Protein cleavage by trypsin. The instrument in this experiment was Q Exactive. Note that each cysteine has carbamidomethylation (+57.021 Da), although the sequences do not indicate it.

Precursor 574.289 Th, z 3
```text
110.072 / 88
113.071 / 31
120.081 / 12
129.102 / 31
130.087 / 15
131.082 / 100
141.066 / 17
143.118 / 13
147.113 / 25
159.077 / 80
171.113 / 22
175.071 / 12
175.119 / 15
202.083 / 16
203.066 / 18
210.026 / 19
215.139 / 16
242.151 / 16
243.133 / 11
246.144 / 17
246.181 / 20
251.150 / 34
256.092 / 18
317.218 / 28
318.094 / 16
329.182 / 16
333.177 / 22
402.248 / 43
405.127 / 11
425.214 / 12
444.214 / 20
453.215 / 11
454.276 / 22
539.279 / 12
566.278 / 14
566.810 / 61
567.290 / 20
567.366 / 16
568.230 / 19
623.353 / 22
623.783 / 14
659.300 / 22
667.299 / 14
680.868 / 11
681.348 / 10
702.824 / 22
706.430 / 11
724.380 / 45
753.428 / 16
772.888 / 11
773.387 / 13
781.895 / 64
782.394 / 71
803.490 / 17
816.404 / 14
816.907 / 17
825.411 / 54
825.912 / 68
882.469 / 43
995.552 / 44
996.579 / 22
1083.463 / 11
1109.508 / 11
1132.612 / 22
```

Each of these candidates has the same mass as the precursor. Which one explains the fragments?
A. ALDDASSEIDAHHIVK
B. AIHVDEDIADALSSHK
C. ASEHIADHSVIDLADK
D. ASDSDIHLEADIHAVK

The answer is D.

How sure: confident
Annotation: 110.072 = H immonium, 129.102 = y1-H2O, 130.087 = y1-NH3, 131.082 = a2, 141.066 = b2-H2O, 143.118 = int(AV-CO), 147.113 = y1, 159.077 = b2, 171.113 = int(AV), 175.071 = int(SD-CO), 203.066 = int(SD), 215.139 = int(LE-CO), 243.133 = int(LE), 246.181 = y2, 251.150 = int(IH), 256.092 = b3-H2O, 317.218 = y3, 318.094 = int(DSD), 405.127 = int(SDSD), 454.276 = y4, 566.810 = y10^2+, 567.366 = y5, 623.353 = y11^2+, 680.868 = y12^2+, 702.824 = b13^2+, 724.380 = y13^2+, 753.428 = y7, 772.888 = y14-H2O^2+, 773.387 = y14-NH3^2+, 781.895 = y14^2+, 782.394 = y14^2+ isotope, 816.404 = y15-H2O^2+, 816.907 = y15-NH3^2+, 825.411 = y15^2+, 825.912 = y15^2+ isotope, 882.469 = y8, 995.552 = y9, 1132.612 = y10